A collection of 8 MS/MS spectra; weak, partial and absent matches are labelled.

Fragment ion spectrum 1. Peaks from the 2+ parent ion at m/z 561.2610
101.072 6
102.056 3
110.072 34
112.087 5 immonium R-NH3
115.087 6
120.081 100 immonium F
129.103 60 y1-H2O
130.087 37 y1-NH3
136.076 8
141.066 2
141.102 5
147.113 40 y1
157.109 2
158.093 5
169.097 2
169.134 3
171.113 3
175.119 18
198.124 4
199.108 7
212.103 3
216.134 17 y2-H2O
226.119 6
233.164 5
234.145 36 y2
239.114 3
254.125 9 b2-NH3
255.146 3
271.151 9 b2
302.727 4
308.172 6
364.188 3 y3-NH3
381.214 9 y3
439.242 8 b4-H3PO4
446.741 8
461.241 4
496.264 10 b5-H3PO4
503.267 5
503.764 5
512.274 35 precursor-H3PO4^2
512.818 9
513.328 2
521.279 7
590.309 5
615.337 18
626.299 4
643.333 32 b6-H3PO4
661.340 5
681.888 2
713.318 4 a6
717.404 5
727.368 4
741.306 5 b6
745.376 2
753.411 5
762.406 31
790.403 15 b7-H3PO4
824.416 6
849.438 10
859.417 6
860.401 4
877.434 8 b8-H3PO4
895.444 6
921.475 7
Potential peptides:
* NRVS(ph)GFFSK (high)
Chemical formula: C47H73N14O16P; Monoisotopic mass: 1120.5067 Da

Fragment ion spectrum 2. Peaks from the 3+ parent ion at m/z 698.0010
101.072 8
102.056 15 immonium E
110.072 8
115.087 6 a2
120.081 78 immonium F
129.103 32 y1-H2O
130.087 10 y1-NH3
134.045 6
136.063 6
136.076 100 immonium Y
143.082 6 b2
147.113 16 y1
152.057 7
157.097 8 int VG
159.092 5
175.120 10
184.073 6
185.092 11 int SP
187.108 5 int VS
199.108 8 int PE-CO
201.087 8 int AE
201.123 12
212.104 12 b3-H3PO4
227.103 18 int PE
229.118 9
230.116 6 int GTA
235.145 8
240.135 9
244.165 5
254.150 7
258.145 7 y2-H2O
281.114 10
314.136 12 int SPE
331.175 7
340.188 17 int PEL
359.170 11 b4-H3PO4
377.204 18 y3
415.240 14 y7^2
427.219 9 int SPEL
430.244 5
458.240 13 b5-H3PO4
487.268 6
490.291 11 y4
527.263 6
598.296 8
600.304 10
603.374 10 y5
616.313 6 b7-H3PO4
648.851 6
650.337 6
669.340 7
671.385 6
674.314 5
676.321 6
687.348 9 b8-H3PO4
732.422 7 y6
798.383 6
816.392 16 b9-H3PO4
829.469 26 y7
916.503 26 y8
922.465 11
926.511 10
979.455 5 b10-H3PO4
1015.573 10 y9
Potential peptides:
* AAS(ph)FVGTAEYVSPELLTEK (medium)
* AASFVGT(ph)AEYVSPELLTEK (very low)
Positional isomers that this scan does not fully resolve.

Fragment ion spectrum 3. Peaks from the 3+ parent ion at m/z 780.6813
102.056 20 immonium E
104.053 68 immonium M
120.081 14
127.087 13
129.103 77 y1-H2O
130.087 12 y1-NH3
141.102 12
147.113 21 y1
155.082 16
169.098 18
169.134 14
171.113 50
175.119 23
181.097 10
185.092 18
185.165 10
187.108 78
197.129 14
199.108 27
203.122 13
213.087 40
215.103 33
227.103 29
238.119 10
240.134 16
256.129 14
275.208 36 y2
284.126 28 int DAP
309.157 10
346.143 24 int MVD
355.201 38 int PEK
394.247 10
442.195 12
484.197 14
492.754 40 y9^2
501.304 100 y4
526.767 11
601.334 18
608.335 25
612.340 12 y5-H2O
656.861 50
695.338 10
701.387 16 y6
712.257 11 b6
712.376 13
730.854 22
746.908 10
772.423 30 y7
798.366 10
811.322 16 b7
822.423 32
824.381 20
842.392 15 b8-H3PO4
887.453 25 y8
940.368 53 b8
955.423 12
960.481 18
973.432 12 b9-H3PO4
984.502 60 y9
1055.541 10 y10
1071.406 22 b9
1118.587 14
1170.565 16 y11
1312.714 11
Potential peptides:
* KATS(ph)EDVEMVDAPDAAEPEKK (low)
* KAT(ph)SEDVEMVDAPDAAEPEKK (very low)
Positional isomers that this scan does not fully resolve.

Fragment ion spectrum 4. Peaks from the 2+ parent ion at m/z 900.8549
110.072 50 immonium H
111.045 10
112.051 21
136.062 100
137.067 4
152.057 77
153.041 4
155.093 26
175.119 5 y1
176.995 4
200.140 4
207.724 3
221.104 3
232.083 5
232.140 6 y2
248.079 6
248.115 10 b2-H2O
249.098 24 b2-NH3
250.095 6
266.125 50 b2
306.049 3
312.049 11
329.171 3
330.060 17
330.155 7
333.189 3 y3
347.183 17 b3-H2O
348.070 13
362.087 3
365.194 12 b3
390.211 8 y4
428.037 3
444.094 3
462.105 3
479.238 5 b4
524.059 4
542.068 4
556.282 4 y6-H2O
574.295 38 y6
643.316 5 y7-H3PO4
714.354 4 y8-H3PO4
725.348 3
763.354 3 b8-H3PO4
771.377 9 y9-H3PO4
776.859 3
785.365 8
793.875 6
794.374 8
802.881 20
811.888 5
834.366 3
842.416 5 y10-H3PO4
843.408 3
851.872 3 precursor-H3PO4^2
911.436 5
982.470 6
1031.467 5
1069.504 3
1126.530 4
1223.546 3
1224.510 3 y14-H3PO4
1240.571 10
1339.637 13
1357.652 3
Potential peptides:
* HQVNGS(ph)ASAGAS(ph)PSGTGR (low)
* HQVNGSAS(ph)AGAS(ph)PSGTGR (low)
Positional isomers that this scan does not fully resolve.

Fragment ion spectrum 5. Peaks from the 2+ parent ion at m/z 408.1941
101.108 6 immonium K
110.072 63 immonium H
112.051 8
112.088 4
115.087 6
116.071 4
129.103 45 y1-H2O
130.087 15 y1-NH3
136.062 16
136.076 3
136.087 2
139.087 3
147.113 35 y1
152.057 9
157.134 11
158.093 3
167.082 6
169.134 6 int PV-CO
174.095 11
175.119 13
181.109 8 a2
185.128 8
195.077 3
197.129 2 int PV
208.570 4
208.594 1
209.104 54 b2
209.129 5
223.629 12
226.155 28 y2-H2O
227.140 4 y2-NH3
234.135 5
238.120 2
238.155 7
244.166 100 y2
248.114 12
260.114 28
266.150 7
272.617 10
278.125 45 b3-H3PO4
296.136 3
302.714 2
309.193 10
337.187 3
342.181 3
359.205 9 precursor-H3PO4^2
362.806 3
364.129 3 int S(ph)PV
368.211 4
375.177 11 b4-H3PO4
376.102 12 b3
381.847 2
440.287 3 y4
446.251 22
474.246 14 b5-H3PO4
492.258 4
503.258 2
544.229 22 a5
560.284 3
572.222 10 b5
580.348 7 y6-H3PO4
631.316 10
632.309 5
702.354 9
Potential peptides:
* HAS(ph)PVPK (high)
Chemical formula: C33H55N10O12P; Monoisotopic mass: 814.3739 Da

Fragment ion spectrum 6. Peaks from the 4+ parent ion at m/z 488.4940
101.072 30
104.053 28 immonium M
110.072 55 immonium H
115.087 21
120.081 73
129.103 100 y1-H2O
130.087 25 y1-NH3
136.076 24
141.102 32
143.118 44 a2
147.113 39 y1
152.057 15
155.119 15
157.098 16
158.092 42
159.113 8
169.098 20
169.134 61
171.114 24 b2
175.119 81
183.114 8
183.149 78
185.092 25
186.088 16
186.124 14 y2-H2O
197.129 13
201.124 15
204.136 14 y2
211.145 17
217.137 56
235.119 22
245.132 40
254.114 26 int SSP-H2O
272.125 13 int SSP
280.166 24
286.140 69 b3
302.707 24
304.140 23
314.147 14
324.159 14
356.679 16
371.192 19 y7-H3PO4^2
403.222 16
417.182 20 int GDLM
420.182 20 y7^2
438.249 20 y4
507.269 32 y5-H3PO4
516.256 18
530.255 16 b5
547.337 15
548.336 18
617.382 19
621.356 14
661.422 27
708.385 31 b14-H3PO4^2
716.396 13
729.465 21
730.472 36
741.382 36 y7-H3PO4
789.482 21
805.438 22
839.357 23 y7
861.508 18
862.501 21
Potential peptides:
* LGDLMVVSSPIPHS(ph)PHGK (fairly high)
Chemical formula: C83H136N23O27PS; Monoisotopic mass: 1949.9434 Da

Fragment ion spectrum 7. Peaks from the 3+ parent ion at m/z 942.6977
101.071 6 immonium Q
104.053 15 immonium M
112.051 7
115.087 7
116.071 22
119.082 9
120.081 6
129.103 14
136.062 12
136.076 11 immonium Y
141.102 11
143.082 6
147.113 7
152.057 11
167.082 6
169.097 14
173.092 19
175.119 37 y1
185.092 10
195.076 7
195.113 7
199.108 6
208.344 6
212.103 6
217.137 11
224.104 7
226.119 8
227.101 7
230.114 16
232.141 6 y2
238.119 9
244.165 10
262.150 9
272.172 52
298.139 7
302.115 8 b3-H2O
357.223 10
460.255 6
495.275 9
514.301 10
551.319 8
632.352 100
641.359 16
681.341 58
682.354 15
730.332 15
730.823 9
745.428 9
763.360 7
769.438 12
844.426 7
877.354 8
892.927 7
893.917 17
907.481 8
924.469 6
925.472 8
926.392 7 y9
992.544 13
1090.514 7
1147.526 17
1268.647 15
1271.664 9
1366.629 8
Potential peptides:
* STMVEEDDEGNLMS(ph)PGQGGDMYGNGR (low)
* S(ph)TMVEEDDEGNLMSPGQGGDMYGNGR (very low)
Positional isomers that this scan does not fully resolve.

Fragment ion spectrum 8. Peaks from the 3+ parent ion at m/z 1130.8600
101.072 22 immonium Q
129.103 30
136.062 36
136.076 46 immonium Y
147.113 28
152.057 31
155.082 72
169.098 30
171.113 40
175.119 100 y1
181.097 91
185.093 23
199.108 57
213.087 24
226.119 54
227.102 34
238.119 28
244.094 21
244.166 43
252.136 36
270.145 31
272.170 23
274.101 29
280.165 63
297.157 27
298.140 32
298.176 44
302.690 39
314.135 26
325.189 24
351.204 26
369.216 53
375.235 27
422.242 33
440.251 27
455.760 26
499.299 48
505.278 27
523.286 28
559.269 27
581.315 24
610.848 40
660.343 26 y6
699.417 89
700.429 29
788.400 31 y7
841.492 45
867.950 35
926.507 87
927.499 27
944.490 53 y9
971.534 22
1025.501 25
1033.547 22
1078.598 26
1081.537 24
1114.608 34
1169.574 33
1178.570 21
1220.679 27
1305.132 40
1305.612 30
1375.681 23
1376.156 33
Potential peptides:
* GNNGLTAAASPTTQSTQQFSAY(ph)GLGVQQQATGR (very low)
* GNNGLTAAAS(ph)PTTQSTQQFSAYGLGVQQQATGR (very low)
* GNNGLTAAASPTTQSTQQFS(ph)AYGLGVQQQATGR (very low)
* GNNGLT(ph)AAASPTTQSTQQFSAYGLGVQQQATGR (very low)
Positional isomers that this scan does not fully resolve.

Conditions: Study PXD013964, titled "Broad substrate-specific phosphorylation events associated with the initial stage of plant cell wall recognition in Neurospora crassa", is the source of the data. organism=Neurospora crassa. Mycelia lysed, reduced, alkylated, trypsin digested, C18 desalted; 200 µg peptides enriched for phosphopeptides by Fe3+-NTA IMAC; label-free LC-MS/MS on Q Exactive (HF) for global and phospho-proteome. The sample was digested using trypsin.